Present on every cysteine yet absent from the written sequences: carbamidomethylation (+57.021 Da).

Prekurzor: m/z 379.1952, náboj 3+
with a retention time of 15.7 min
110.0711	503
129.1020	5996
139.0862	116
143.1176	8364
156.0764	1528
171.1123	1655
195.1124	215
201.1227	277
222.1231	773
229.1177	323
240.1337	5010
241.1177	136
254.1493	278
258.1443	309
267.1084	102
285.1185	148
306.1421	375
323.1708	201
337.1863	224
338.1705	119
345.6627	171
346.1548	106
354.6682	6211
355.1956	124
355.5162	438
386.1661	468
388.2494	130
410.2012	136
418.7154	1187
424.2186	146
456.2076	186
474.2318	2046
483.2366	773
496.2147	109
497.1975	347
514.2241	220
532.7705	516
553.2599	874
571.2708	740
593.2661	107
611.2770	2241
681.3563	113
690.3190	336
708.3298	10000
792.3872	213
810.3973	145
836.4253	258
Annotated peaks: y6 at 708.33, a2 at 143.12, y6^2 at 354.67, internal EK-H2O at 240.13, y5 at 611.28, y8-H2O^2 at 474.23, b2 at 171.11, y1 at 156.08, y7^2 at 418.72, internal PPQTE at 553.26, y8^2 at 483.24, y9^2 at 532.77, imm(H) at 110.07, y3 at 386.17, y9^3 at 355.52, y5^2 at 306.14, y4-NH3 at 497.20, y6-H2O at 690.32, internal VE at 229.12, internal EK at 258.14, b5-H2O^2 at 254.15, internal VE-CO at 201.12, y7 at 836.43, internal EKP-H2O at 337.19, y4 at 514.22, internal PP at 195.11, internal PPQ at 323.17, internal PQTE at 456.21, y6-H2O^2 at 345.66, y2 at 285.12, internal PPQT at 424.22, y7-NH3^2 at 410.20, internal EKP at 355.20, y4-H2O at 496.21, y5-H2O at 593.27, y6-NH3^2 at 346.15, y2-H2O at 267.11
Plausible peptides: {"AVEKPPQTEH": "very strong, 99%"}
PTMs: none
Formula: C49H78N14O17
Calculated mass: 1134.5669 Da
Mass error: -2.8 ppm
Share of listed intensity explained: 85%
Protein: Liver carboxylesterase 1 (CES1, P23141)
Residues: 555-564
Order taken from the database: none

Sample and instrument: Source organism: Homo sapiens. Sample conditions: clinical group: histologically normal; time: adult; material: liver; extract: basic reversed-phase peptide fractionation; method: basic reversed-phase fractionation, LTQ Orbitrap Velos; fraction: 14. Ion dissociation was performed by HCD.